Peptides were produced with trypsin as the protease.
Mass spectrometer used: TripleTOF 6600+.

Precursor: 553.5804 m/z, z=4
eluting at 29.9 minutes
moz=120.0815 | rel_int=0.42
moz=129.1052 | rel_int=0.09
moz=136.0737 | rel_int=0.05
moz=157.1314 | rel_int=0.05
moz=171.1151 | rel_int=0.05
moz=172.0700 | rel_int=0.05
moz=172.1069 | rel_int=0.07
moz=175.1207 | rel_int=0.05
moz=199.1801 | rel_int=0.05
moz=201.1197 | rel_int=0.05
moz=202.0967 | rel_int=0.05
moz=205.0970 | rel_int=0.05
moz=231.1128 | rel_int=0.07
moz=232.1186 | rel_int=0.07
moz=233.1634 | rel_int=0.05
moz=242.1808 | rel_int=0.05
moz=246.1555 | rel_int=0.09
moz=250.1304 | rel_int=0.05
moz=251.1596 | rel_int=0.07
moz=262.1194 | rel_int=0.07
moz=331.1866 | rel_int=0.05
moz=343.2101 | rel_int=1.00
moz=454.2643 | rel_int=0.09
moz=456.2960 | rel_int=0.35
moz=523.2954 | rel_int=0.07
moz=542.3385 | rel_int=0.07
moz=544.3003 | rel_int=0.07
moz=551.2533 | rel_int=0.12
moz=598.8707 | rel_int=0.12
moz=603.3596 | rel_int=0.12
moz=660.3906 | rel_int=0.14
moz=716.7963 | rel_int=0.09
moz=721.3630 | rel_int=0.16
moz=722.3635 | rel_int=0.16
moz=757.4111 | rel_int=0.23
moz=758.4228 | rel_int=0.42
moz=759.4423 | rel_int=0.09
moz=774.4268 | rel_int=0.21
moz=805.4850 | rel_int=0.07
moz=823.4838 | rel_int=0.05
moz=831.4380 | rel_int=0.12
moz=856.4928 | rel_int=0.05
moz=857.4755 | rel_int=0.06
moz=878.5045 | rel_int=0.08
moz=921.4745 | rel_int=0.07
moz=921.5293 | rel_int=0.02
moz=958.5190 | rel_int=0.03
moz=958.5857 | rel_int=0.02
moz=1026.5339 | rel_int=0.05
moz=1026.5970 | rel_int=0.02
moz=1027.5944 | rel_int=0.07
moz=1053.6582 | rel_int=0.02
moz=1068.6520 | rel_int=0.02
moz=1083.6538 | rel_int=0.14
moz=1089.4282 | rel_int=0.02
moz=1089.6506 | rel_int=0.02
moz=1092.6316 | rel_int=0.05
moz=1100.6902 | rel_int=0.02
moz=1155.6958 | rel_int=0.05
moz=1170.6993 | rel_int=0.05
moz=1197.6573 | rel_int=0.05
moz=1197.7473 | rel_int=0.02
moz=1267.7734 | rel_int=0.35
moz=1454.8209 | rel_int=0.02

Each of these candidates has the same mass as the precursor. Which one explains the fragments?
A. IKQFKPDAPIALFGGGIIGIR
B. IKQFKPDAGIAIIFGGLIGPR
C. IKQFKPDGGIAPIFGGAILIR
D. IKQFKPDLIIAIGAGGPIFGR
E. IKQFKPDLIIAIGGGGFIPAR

The peptide is IKQFKPDLIIAIGGGGFIPAR (E). Matching b and y ions: 3 for A, 3 for B, 3 for C, 9 for D and 16 for E.

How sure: confident
What each peak is:
175.1207  y1
246.1555  y2
343.2101  y3
172.1069  y3^2
456.2960  y4
603.3596  y5
660.3906  y6
774.4268  y8
831.4380  y9
921.5293  y18^2
857.4755  b7
1083.6538  b9
542.3385  b9^2
598.8707  b10^2
1267.7734  b11
878.5045  b17^2
757.4111  y8-NH3
172.0700  int GGG
205.0970  int GF
262.1194  int GGF
454.2643  int KPDL
120.0815  imm(F)